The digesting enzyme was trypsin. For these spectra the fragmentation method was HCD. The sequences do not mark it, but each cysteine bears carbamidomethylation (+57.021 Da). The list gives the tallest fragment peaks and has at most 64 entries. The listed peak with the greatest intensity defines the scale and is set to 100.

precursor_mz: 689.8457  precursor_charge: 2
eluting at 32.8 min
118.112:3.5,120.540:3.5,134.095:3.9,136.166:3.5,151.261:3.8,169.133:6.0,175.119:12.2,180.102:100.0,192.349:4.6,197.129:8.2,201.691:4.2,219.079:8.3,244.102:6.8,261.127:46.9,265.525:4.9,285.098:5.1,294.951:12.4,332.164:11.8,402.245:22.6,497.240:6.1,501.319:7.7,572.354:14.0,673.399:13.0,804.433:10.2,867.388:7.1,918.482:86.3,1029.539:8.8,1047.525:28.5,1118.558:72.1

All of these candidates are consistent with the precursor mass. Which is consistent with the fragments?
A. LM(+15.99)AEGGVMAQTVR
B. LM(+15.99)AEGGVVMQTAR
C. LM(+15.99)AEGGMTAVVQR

C fits best. Matched b and y fragment ions: 7 for A, 7 for B and 11 for C.

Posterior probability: 0.99
Peak assignments:
  175.119 y1+
  197.129 b2-CH4SO+
  219.079 internal M(+15.99)A
  261.127 b2+
  332.164 b3+
  402.245 y3+
  501.319 y4+
  572.354 y5+
  673.399 y6+
  804.433 y7+
  918.482 y9+
  1047.525 y10+
  1118.558 y11+